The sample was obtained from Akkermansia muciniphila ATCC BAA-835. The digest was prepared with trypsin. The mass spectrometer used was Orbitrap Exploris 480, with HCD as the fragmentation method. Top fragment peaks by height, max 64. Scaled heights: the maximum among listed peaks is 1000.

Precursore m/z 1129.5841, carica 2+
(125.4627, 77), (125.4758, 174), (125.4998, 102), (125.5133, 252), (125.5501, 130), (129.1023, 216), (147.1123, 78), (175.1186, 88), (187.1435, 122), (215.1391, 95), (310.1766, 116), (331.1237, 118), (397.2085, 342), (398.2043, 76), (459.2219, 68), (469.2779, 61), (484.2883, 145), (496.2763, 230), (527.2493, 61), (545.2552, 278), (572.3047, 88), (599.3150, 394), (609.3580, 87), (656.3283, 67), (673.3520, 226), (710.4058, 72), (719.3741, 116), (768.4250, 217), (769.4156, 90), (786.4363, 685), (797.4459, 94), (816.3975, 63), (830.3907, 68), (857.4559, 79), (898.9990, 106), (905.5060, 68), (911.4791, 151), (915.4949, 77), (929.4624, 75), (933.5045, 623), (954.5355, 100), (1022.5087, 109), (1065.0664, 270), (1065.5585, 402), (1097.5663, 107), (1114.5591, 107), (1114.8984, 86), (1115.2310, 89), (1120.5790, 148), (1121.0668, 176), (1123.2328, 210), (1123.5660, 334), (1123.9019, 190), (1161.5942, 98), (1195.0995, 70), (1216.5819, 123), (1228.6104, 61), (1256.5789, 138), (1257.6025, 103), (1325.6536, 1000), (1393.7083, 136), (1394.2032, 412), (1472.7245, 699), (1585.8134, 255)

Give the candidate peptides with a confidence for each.
TLSNEKIFPMWNSTIVSYK
Estimated probability: 0.99

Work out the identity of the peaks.
1325.6536 y11; 1472.7245 y12; 786.4363 b7; 933.5045 b8; 397.2085 y3; 545.2552 b5; 1585.8134 y13; 496.2763 y4; 673.3520 b6; 768.4250 b7-H2O; 129.1023 y1-H2O; 1121.0668 p-NH3++; 911.4791 y8; 1120.5790 p-H2O++; 187.1435 a2; 331.1237 internal-SNE; 310.1766 y2; 1022.5087 y17++; 1097.5663 y9; 1161.5942 b10; 215.1391 b2; 797.4459 y7; 769.4156 b7-NH3; 572.3047 b10-H2O++; 609.3580 y5; 857.4559 y14++; 147.1123 y1; 915.4949 b8-H2O; 398.2043 b4-H2O; 710.4058 y6; 905.5060 a8; 459.2219 internal-SNEK; 656.3283 b6-NH3; 816.3975 b14-H2O++; 1228.6104 y10; 527.2493 b5-H2O
Probable co-eluting peptide: LRVDDGGNGIGSDGFEWSGLRLEGPGGTVPLTR (3+, m/z 1128.91): 175.1186 y1; 484.2883 b4; 599.3150 b5; 954.5355 y10; 1256.5789 b13